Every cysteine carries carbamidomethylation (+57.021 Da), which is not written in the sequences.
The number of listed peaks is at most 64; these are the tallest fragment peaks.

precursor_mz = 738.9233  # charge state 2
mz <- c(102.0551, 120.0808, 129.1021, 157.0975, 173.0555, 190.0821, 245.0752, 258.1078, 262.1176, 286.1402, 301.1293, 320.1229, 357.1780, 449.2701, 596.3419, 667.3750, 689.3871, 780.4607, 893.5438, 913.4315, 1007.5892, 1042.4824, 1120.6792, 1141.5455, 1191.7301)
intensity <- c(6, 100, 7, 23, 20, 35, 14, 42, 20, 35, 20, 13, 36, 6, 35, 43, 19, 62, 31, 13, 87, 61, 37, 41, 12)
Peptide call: VGEALNLLAFSSKK - 0.99
Formula: C67H113N17O20
Mass error: -1.8 ppm
Bond coverage: 10 of 13
Protein: Large ribosomal subunit protein uL22 (rplV, Q88QN0)
Residues: 29-42
Precursor neutral mass: 1475.832 Da
Order taken from the database: S11-K14
Labelled peaks: 102.0551 imm E | 120.0808 imm F | 129.1021 a2 | 157.0975 b2 | 258.1078 GEA internal | 286.1402 b3 | 357.1780 b4 | 449.2701 y4 | 596.3419 y5 | 667.3750 y6 | 689.3871 y13++ | 780.4607 y7 | 893.5438 y8 | 1007.5892 y9 | 1120.6792 y10 | 1191.7301 y11

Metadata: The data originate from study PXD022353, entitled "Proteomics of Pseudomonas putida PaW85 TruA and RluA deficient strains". The sample material stems from Pseudomonas putida KT2440. Sample details: strain: PaW85 (KT2440 isogenic); material: whole cells; genotype: wild type; medium: M9 glucose + casamino acids; time: mid-log phase. Protein digestion was performed with trypsin. The instrument was LTQ Orbitrap XL.